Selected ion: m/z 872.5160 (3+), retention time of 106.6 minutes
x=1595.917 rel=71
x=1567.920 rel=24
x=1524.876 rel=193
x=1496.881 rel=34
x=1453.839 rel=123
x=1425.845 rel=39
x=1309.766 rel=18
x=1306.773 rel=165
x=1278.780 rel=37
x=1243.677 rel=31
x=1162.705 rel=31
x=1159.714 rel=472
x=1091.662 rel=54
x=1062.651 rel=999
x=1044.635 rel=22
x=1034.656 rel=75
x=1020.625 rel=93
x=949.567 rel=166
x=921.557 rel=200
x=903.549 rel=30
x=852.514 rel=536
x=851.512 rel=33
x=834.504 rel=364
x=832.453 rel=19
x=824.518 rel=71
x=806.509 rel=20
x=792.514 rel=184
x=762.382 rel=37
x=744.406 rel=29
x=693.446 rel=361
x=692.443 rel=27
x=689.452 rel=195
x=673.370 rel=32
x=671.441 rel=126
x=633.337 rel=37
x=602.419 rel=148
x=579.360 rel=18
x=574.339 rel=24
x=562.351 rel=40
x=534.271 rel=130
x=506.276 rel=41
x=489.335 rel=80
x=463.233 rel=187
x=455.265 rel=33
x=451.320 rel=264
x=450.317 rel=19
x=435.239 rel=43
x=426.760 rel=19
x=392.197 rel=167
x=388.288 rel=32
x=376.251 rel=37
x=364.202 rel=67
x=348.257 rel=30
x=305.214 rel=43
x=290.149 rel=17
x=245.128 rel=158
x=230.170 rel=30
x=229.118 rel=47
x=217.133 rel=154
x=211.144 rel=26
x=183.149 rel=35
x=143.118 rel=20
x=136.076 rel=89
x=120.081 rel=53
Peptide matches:
1. (tmtpro)-ALLSYPLPFFAAVEVLEK(tmtpro) | very strong, 99%
Monoisotopic mass: 2614.5271 Da
Mass error: -0.4 ppm
Matched intensity: 93%
Cleavages seen: 16 of 17
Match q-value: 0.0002
Source protein: Vesicular inhibitory amino acid transporter (Slc32a1, O35458)
Location: 390-407
Species: Rattus norvegicus
Precursor neutral mass: 2614.526 Da
Fragment matches:
451.32: y1 +K(tmtpro)
693.45: y3 +LE
792.51: y4 +V
921.56: y5 +E
1020.63: y6 +V
1091.66: y7 +A
1162.71: y8 +A
1309.77: y9 +F
376.25: b1 +(tmtpro)-A
489.34: b2 +L
602.42: b3 +L
689.45: b4 +S
852.51: b5 +Y
949.57: b6 +P
1062.65: b7 +L
1159.71: b8 +P
1306.77: b9 +F
1453.84: b10 +F
1524.88: b11 +A
1595.92: b12 +A
562.35: y2-H2O
903.55: y5-H2O
671.44: b4-H2O
834.50: b5-H2O
1044.64: b7-H2O
348.26: a1
824.52: a5
1034.66: a7
1278.78: a9
1425.85: a10
1496.88: a11
1567.92: a12
183.15: internal-PL-CO
211.14: internal-PL
217.13: internal-PF-CO
229.12: internal-VE
245.13: internal-PF
290.15: internal-FAA
392.20: internal-PFF
455.27: internal-PLPF
463.23: internal-PFFA
534.27: internal-PFFAA
633.34: internal-PFFAAV
673.37: internal-PLPFFA
120.08: imm. F
136.08: imm. Y
305.21: intact tag

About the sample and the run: The biological material was derived from Rattus norvegicus. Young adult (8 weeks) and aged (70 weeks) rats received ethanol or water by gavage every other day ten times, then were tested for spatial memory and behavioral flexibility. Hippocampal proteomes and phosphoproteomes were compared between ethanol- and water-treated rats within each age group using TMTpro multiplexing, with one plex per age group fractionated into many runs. The sample: material: hippocampus; time: young adult (8 weeks old at start); tmt mix: ethanol gavage and water gavage rats; fraction: 23. The peptides come from proteins digested with trypsin. Analysis was carried out on Q Exactive HF.